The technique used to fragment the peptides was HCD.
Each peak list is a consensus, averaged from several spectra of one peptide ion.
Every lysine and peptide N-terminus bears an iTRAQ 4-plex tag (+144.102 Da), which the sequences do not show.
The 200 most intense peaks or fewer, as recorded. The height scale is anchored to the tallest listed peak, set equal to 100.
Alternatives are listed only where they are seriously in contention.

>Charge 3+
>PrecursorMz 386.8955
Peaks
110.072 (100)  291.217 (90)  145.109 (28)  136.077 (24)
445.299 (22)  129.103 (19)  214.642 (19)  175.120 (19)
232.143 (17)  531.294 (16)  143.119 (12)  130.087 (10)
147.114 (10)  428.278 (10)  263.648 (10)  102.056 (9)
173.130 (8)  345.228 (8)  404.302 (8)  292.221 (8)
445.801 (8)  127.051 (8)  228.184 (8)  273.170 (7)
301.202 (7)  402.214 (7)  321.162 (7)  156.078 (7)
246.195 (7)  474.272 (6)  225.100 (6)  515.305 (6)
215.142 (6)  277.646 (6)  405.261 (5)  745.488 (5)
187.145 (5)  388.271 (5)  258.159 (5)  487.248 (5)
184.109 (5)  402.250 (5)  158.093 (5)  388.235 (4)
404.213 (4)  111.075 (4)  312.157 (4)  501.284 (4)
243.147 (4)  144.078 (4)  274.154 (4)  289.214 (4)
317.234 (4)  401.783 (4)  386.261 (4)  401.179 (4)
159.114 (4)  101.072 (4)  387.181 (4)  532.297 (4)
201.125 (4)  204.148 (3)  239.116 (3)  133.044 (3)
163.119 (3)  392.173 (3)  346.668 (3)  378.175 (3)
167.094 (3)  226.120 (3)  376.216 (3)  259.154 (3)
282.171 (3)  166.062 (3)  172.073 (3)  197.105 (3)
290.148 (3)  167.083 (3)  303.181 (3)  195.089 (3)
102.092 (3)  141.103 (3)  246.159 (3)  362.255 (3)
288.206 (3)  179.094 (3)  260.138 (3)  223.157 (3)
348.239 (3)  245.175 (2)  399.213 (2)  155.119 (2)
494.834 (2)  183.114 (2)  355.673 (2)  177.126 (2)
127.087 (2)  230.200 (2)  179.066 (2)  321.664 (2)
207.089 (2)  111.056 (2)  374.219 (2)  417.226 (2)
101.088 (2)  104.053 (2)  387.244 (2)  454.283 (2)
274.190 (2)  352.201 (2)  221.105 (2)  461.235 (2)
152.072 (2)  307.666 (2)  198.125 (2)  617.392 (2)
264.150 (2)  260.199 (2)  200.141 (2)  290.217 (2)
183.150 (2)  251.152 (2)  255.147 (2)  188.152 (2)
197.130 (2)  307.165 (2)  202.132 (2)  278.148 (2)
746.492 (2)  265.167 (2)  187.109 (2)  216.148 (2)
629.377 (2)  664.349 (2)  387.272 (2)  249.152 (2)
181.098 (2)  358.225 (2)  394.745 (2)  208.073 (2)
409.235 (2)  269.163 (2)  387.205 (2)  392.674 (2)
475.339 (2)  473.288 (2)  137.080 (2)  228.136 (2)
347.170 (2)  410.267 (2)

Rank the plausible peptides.
SIEGISHK 0.99

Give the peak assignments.
110.07 (imm H), 291.22 (y1), 145.11 (whole tag), 214.64 (y2(2+)), 232.14 (b1), 531.29 (b4), 428.28 (y2), 102.06 (imm E), 345.23 (b2), 292.22 (y1+i), 474.27 (b3), 515.31 (y3), 215.14 (y2(2+)+i), 258.16 (y3(2+)), 111.08 (imm H+i), 317.23 (a2), 532.30 (b4+i), 204.15 (a1), 274.19 (y1-NH3), 249.15 (y3-H2O(2+)), 410.27 (y2-H2O)

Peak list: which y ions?
y1, y2 and y3.